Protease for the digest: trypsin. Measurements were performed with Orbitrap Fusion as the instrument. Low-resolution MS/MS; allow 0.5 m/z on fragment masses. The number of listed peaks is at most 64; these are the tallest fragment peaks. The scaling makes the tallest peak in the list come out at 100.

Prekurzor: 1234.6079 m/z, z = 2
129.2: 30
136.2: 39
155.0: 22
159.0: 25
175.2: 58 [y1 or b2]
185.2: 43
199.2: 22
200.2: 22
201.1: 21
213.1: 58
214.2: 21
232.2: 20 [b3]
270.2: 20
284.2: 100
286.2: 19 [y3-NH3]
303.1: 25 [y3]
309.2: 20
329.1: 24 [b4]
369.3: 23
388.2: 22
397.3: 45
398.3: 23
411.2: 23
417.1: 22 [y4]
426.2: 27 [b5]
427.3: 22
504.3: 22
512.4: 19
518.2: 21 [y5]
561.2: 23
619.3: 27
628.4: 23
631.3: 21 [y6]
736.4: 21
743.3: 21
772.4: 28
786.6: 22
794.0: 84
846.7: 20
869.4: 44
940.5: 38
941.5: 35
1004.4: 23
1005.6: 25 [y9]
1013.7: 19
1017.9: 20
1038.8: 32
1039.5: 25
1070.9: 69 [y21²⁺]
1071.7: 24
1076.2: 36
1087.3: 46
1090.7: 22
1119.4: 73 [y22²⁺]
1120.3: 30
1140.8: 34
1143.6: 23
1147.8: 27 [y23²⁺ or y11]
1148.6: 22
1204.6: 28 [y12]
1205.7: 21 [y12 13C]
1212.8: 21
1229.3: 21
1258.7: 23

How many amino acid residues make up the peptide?
Peptide length = 25 residues.

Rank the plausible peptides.
SSGPPPIVDADEVGAANM(ox)ILTNGAR 99%

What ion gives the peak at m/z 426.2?
m/z 426.2: b5, the first 5 residues (SSGPP), charge 1+.

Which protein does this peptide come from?
Pup deamidase/depupylase (dop, A0QZ49), residues 67 to 91.